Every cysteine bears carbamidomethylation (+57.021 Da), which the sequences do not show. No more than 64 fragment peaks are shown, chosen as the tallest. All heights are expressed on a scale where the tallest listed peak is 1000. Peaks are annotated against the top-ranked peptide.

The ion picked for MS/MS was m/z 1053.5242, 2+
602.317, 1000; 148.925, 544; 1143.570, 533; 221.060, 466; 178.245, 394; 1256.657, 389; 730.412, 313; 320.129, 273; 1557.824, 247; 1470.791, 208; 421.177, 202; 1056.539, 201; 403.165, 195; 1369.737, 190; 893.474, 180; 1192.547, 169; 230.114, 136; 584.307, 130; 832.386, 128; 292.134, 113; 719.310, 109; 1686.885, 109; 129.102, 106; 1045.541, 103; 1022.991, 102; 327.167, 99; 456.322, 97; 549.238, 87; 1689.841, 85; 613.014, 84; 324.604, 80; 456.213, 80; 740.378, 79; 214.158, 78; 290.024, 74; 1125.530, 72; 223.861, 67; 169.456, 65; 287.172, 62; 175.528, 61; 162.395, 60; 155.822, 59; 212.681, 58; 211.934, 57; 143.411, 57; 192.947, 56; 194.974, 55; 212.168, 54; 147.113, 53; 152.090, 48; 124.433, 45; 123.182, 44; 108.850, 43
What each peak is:
mz,ion
129.102,y1-H2O
147.113,y1
221.060,b2
230.114,internal-TQ
292.134,a3
320.129,b3
327.167,internal-PTQ
403.165,b4-H2O
421.177,b4
456.213,internal-PTQE
549.238,b5
584.307,y5-H2O
602.317,y5
719.310,b7-H2O
730.412,y6
832.386,b8-H2O
893.474,y7
1056.539,y8
1143.570,y9
1256.657,y10
1369.737,y11
1470.791,y12
1557.824,y13
Proposed sequence: M(+31.99)GVTQSTILSYYKPTQEK
Confidence: 0.90
Modifications: dioxidation on M1
Chemical formula: C92H148N22O32S
Precursor mass error: -0.6 ppm
Bond coverage: 13 of 17
Stretches of unproven order: M1-G2, P14-E17

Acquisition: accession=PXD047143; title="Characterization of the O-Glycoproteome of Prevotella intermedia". Species of origin: Prevotella intermedia ATCC 25611 = DSM 20706. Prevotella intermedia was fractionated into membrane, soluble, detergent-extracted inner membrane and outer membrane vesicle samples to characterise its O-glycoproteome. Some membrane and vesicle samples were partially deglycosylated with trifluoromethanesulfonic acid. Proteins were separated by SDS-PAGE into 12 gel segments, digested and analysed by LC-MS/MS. Recorded for this sample: strain: ATCC 25611. Proteins were proteolysed with trypsin. Source instrument: Orbitrap Fusion Lumos.